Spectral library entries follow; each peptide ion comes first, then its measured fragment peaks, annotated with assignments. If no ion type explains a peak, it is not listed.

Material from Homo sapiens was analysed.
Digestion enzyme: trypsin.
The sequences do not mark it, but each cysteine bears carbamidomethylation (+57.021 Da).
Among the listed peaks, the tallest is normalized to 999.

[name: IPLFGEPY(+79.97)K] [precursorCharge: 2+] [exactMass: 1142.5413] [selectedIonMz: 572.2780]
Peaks
487.198; 150 y3
515.736; 999 y8²⁺
616.232; 126 y4
655.242; 130 y5-H2O
673.262; 672 y5
820.326; 329 y6
933.422; 70 y7
997.448; 166 b8
1030.458; 400 y8
Certainty: 0.99

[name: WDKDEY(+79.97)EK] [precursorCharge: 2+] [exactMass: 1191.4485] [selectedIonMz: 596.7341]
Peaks
503.693; 35 y7²⁺
519.182; 22 y3
545.235; 16 b4
587.728; 22 parent-H2O²⁺
646.284; 13 a5
648.228; 39 y4
657.247; 18 b5-NH3
674.281; 23 b5
763.253; 114 y5
891.348; 126 y6
988.355; 21 y7-H2O
1006.377; 88 y7
1028.339; 13 b7-H2O
1046.341; 11 b7
1192.459; 999 parent
Certainty: 0.99